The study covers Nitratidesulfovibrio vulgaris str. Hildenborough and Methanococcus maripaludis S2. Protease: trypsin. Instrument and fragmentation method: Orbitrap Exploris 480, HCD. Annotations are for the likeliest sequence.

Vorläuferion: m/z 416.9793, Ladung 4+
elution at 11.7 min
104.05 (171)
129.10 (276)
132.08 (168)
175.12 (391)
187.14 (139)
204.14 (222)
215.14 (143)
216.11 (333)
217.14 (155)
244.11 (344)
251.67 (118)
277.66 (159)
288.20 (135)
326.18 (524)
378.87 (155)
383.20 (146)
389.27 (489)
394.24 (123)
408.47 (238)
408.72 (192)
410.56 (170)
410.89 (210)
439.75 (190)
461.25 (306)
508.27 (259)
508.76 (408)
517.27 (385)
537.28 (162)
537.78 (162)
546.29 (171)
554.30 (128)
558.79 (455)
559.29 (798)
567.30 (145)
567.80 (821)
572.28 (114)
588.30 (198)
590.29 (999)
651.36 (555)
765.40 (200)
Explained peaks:
y(5): 651.36
y(5) 2+: 326.18
y(1): 175.12
b(2) 2+: 129.10
y(6): 765.40
y(7) 2+: 439.75
imm M: 104.05
y(4)-NH3: 537.28
y(4) 2+: 277.66
y(6) 2+: 383.20
y(2): 288.20
y(4): 554.30
Potential peptides: {"KKMDGQVLNPHEIR": "almost certain, 99%"}
Mods: none; Chemical formula: C71H121N23O21S; Calculated mass: 1663.8828 Da; Error: +3.2 ppm; Bonds covered: 7 of 13; Protein match: AMP phosphorylase (MMP0327, Q6M0E4); Position in protein: 95-108